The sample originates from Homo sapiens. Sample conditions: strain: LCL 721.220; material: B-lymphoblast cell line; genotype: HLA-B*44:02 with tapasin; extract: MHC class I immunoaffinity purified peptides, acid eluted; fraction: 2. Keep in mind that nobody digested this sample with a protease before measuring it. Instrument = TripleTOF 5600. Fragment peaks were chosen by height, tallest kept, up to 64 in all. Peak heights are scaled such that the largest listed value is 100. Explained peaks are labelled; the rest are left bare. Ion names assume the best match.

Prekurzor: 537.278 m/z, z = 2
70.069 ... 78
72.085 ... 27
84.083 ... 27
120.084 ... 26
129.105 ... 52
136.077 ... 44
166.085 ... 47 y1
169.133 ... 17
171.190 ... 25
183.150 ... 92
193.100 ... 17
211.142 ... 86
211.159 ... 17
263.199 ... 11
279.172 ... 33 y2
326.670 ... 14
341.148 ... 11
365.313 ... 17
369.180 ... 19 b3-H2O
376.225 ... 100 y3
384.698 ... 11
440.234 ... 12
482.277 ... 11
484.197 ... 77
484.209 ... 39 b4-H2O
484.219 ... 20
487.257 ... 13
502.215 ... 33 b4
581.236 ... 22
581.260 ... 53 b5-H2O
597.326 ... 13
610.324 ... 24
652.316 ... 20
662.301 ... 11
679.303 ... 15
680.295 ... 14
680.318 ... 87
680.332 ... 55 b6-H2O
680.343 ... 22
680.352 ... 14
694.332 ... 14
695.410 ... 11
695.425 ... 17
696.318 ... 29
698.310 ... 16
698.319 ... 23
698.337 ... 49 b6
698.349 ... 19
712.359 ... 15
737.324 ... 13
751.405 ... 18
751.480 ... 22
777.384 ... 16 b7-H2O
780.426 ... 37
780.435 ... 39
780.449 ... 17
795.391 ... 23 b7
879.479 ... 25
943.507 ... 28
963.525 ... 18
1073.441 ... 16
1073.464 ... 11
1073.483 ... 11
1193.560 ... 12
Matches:
1) EEKDPVPLF (99%)
Formula: C50H76N10O16
Monoisotopic mass: 1072.5441 Da
Bond coverage: 4 of 8
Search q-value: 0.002
Precursor neutral mass: 1072.541 Da